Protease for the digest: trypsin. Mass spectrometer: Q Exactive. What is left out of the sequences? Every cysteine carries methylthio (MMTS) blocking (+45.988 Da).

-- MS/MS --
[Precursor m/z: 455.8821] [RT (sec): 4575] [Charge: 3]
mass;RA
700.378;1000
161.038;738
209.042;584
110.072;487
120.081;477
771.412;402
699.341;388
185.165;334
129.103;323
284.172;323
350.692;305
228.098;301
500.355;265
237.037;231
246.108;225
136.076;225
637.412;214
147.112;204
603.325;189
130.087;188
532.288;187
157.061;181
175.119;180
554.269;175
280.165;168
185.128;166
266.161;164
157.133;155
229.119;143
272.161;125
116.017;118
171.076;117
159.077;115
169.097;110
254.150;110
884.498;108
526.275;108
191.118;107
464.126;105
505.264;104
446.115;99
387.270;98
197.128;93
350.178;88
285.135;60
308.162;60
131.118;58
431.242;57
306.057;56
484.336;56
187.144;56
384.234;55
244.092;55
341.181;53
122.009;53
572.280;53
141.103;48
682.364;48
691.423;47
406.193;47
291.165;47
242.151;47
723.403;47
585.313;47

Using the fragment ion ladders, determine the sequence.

The precursor m/z of 455.8821 at charge 3+ translates to a neutral mass of 1364.624 Da.

y series, C-terminal end first, starting from the mass of water plus a proton (19.018):
y1 147.112: +128.094 = K
y2 284.172: +137.060 = H
y3 431.242: +147.070 = F
y4 532.288: +101.046 = T
y5 603.325: +71.037 = A
y6 700.378: +97.053 = P
y7 771.412: +71.034 = A
y8 884.498: +113.086 = L/I
From the last y ion up to MH+: 481.13 = a gap, left open

These singly charged ions give only part of the sequence: [481.13 Da]LAPATFHK. L is written for L/I.

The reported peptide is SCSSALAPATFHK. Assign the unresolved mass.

SC[Methylthio]SSA weighs 481.130, for the gap of 481.13.
The peptide's calculated mass is 1364.622 Da.

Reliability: secure
Labelled peaks: 110.072 -> immonium H, 120.081 -> immonium F, 129.103 -> y1-H2O, 130.087 -> y1-NH3, 141.103 -> int. AP-CO, 147.112 -> y1, 157.133 -> int. AL-CO, 159.077 -> int. SA, 169.097 -> int. AP, 185.128 -> int. AL, 209.042 -> a2, 228.098 -> int. SSA-H2O, 237.037 -> b2, 246.108 -> int. SSA, 254.150 -> int. SAL-H2O, 266.161 -> y2-H2O, 272.161 -> int. SAL, 284.172 -> y2, 285.135 -> int. FH, 306.057 -> b3-H2O, 341.181 -> int. APAT, 350.692 -> y6^2+, 431.242 -> y3, 464.126 -> b5-H2O, 532.288 -> y4, 554.269 -> int. PATFH, 585.313 -> y5-H2O, 603.325 -> y5, 682.364 -> y6-H2O, 700.378 -> y6, 771.412 -> y7, 884.498 -> y8